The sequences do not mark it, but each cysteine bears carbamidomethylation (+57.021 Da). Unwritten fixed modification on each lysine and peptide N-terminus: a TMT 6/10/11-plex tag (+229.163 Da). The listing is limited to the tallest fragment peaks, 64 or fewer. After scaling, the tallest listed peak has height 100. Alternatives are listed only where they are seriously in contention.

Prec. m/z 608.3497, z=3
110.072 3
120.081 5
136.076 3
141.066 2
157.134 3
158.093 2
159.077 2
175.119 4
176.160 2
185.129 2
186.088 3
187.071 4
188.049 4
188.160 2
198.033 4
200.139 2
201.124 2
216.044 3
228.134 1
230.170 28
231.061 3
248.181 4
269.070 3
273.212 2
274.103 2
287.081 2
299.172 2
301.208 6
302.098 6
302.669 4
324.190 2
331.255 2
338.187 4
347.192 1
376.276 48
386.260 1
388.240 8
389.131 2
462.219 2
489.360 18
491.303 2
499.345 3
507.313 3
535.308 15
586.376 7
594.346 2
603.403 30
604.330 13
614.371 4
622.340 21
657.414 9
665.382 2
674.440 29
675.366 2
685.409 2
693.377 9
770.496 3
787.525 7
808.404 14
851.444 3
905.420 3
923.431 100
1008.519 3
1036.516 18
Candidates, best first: {"ASFSADDLLANLK": 0.99}
PTMs: only the fixed ones
Precursor error: +1.7 ppm
Intensity explained: 87%
Measured neutral mass: 1822.027 Da
Order taken from the database: none
Annotation: {"376.28": "y1 +K", "489.36": "y2 +L", "603.40": "y3 +N", "674.44": "y4 +A", "787.53": "y5 +L", "301.21": "b1 +A", "388.24": "b2 +S", "535.31": "b3 +F", "622.34": "b4 +S", "693.38": "b5 +A", "808.40": "b6 +D", "923.43": "b7 +D", "1036.52": "b8 +L", "586.38": "y3-17", "657.41": "y4-17", "770.50": "y5-17", "604.33": "b4-18", "675.37": "b5-18", "905.42": "b7-18", "273.21": "a1", "507.31": "a3", "594.35": "a4", "665.38": "a5", "1008.52": "a8", "141.07": "internal SA-18", "157.13": "internal LA-28", "158.09": "internal AN-28", "159.08": "internal SA", "185.13": "internal LA", "186.09": "internal AN", "187.07": "internal AD", "200.14": "internal NL-28", "228.13": "internal NL", "231.06": "internal DD", "274.10": "internal SAD", "299.17": "internal LAN", "302.10": "internal ADD", "389.13": "internal SADD", "120.08": "immonium F", "230.17": "cleaved tag"}

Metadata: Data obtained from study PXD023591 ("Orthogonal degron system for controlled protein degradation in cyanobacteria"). Species: Synechococcus elongatus PCC 7942 = FACHB-805. The sample: strain: PCC 7942; method: TMT labelling, nanoLC-MS/MS Q Exactive HF-X, HCD DDA; mixed conditions: uninduced, 2 h induced, 4 h induced degron system (3 replicates each). Digestion of the proteins employed trypsin.